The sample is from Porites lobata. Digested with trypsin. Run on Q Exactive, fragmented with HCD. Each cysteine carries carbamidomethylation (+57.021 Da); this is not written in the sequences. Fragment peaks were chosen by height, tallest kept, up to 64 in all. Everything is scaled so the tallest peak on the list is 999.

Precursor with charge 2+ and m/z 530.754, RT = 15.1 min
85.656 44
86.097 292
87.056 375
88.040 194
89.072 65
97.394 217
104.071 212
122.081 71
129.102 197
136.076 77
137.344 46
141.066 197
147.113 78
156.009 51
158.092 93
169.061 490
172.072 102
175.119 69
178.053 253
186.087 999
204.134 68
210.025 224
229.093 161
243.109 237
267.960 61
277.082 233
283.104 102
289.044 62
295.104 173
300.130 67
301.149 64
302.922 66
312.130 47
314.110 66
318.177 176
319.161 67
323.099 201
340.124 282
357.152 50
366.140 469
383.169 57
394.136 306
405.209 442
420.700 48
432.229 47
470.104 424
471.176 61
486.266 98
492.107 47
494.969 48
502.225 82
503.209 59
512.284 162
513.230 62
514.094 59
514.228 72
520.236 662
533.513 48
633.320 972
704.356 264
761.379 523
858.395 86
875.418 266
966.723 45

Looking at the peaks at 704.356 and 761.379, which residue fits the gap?
gap=57.023; residue=glycine (G); residue mass=57.021

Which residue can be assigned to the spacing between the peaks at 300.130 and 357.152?
A difference of 57.022 is observed; it matches glycine (G), residue mass 57.021.

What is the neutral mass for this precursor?
1059.493 Da, the result of (m/z minus 1.00728) times 2.

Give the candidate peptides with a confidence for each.
1) ANNGALDSNGK | 0.99

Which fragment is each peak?
86.097 → imm L/I
87.056 → imm N
88.040 → imm D
129.102 → y1-H2O
147.113 → y1
158.092 → a2
169.061 → b2-NH3
172.072 → internal NG
186.087 → b2
204.134 → y2
229.093 → internal NN
243.109 → internal NGA
283.104 → b3-NH3
300.130 → b3
301.149 → y3-NH3
318.177 → y3
340.124 → b4-NH3
357.152 → b4
405.209 → y4
502.225 → y5-H2O
503.209 → y5-NH3
520.236 → y5
633.320 → y6
704.356 → y7
761.379 → y8
858.395 → y9-NH3
875.418 → y9

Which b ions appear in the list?
b2, b3 and b4.

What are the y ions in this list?
y1, y2, y3, y4, y5, y6, y7, y8 and y9.

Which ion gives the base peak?
mz=186.087; ion=b2; description=the first 2 residues (AN), charge 1+